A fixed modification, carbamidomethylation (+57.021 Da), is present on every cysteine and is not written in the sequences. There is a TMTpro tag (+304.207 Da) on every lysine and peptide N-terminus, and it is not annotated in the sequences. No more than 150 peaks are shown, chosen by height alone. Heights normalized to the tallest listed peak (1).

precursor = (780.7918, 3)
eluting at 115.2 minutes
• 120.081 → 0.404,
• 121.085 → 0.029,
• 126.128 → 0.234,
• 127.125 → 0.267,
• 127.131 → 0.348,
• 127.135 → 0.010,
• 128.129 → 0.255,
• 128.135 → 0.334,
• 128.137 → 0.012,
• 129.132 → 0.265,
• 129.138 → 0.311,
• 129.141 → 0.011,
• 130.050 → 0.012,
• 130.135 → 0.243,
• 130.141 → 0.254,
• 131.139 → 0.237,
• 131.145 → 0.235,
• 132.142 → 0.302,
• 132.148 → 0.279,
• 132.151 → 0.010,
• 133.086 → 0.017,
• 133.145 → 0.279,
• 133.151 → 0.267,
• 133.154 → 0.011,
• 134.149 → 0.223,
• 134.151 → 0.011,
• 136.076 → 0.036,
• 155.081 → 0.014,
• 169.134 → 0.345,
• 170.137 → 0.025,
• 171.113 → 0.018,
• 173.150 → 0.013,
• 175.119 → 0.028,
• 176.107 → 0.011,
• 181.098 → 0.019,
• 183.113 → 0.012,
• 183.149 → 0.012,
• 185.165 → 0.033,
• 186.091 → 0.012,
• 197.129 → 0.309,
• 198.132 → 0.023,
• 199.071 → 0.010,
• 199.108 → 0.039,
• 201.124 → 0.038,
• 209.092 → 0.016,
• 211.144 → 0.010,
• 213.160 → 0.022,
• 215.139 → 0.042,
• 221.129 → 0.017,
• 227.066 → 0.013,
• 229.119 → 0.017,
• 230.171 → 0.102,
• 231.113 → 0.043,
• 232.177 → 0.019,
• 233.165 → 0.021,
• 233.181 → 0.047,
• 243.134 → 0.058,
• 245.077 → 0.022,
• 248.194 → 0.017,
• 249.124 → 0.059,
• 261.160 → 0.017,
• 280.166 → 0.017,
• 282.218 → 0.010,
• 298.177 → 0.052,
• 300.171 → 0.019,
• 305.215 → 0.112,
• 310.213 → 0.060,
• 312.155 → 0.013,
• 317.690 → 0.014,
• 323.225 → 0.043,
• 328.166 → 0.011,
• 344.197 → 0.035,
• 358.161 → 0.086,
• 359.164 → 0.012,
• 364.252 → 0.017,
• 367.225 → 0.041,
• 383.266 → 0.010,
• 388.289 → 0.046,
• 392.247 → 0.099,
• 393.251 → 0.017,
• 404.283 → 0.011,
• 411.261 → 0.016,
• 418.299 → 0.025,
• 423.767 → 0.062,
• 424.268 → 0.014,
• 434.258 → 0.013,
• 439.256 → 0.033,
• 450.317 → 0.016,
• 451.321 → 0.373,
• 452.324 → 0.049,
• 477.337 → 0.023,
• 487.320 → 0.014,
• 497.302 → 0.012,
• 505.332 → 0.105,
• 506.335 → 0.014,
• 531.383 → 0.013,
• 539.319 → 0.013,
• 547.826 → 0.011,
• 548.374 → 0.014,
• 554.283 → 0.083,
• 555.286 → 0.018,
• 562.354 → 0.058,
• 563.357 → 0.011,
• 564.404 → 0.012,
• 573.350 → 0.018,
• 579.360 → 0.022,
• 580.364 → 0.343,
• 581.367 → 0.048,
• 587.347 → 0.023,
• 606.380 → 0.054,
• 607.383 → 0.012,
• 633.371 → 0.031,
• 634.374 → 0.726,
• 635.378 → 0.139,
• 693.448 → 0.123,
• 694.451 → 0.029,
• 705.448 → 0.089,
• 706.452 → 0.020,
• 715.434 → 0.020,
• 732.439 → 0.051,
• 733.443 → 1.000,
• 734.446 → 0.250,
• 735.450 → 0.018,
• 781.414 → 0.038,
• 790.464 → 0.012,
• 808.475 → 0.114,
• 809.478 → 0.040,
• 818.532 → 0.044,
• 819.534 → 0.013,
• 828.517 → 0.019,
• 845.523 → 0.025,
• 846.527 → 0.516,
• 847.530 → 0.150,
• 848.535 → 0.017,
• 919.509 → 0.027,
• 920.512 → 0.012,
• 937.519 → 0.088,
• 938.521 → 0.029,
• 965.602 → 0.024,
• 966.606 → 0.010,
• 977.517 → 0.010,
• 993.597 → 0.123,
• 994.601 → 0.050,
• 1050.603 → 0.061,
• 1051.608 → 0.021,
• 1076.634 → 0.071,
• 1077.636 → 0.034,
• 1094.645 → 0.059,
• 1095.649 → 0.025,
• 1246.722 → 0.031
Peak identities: 451.321 y1, 580.364 y2, 693.448 y3, 808.475 y4, 937.519 y5, 1050.603 y6, 1246.722 y8, 392.247 b1, 505.332 b2, 634.374 b3, 733.443 b4, 846.527 b5, 993.597 b6, 1094.645 b7, 562.354 y2-H2O, 790.464 y4-H2O, 919.509 y5-H2O, 487.320 b2-H2O, 715.434 b4-H2O, 828.517 b5-H2O, 1076.634 b7-H2O, 364.252 a1, 477.337 a2, 606.380 a3, 705.448 a4, 818.532 a5, 965.602 a6, 169.134 int PV-CO, 171.113 int TP-CO, 181.098 int TP-H2O, 185.165 int VI-CO, 197.129 int PV, 199.108 int TP, 201.124 int EV-CO, 213.160 int VI, 215.139 int LE-CO, 221.129 int FT-CO, 227.066 int ED-H2O, 229.119 int EV, 231.113 int FT-H2O, 233.165 int IF-CO, 243.134 int LE, 245.077 int ED, 249.124 int FT, 261.160 int IF, 280.166 int TPV-H2O, 298.177 int TPV, 310.213 int PVI, 358.161 int IED, 411.261 int TPVI, 439.256 int PVIE, 554.283 int PVIED, 120.081 imm(F), 305.215 tag ion, 126.128 reporter, 127.125 reporter, 127.131 reporter, 127.135 reporter, 128.129 reporter, 128.135 reporter, 128.137 reporter, 129.132 reporter, 129.138 reporter, 129.141 reporter, 130.135 reporter, 130.141 reporter, 131.139 reporter, 131.145 reporter, 132.142 reporter, 132.148 reporter, 132.151 reporter, 133.145 reporter, 133.151 reporter, 133.154 reporter, 134.149 reporter, 134.151 reporter, 121.085 imm(F) M+1, 170.137 int PV-CO M+1, 198.132 int PV M+1, 359.164 int IED M+1, 393.251 b1 M+1, 452.324 y1 M+1, 506.335 b2 M+1, 555.286 int PVIED M+1, 563.357 y2-H2O M+1, 581.367 y2 M+1, 607.383 a3 M+1, 635.378 b3 M+1, 694.451 y3 M+1, 706.452 a4 M+1, 734.446 b4 M+1, 735.450 b4 M+2, 809.478 y4 M+1, 819.534 a5 M+1, 847.530 b5 M+1, 848.535 b5 M+2, 920.512 y5-H2O M+1, 938.521 y5 M+1, 966.606 a6 M+1, 994.601 b6 M+1, 1051.608 y6 M+1, 1077.636 b7-H2O M+1, 1095.649 b7 M+1
Call: SLEVIFTPVIEDIEK - firm, 99%
Formula: C96[13C]14H180N18[15N]4O32
Share of listed intensity explained: 92%
Source protein: Vascular cell adhesion protein 1 (Vcam1, P29534)
Position in protein: 177-191
Taxon: Rattus norvegicus

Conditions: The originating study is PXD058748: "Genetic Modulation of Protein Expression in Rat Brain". Organism(s): Rattus norvegicus. Conditions of this sample: material: whole brain. Protease for the digest: trypsin. Measured on Orbitrap Fusion (HCD).